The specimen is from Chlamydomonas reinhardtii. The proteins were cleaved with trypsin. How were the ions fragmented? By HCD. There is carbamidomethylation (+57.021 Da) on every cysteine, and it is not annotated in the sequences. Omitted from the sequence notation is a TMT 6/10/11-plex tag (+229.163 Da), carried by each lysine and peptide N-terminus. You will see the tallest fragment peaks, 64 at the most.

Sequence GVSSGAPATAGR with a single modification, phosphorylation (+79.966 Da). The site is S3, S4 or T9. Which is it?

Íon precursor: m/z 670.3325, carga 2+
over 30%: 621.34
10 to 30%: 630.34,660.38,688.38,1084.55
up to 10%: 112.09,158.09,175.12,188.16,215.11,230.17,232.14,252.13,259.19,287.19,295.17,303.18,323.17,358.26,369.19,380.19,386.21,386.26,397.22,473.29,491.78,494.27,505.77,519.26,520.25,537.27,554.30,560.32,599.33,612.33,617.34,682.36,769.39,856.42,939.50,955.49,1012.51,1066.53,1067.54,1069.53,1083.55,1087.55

The position is T9, as in GVSSGAPAT[Phospho]AGR. Modification at T9 explains b4 at 560.32, b5 at 617.34 and b6 at 688.38; modification at S4 does not. The modification must be on T9, not on S3, to fit b3 at 473.29, b5 at 617.34 and b6 at 688.38.

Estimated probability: 99%
Peak identities: 112.09 Imm-R-NH3, 158.09 y1-NH3, 175.12 y1, 215.11 y2-NH3, 230.17 cleaved tag, 232.14 y2, 259.19 a1, 287.19 b1, 303.18 y3, 358.26 a2, 386.21 y4-H3PO4, 386.26 b2, 473.29 b3, 554.30 y6-H3PO4, 560.32 b4, 599.33 b5-H2O, 617.34 b5, 621.34 precursor-H3PO4^2+, 660.38 a6, 682.36 y8-H3PO4, 688.38 b6, 769.39 y9-H3PO4, 856.42 y10-H3PO4, 939.50 b9-H3PO4, 955.49 y11-H3PO4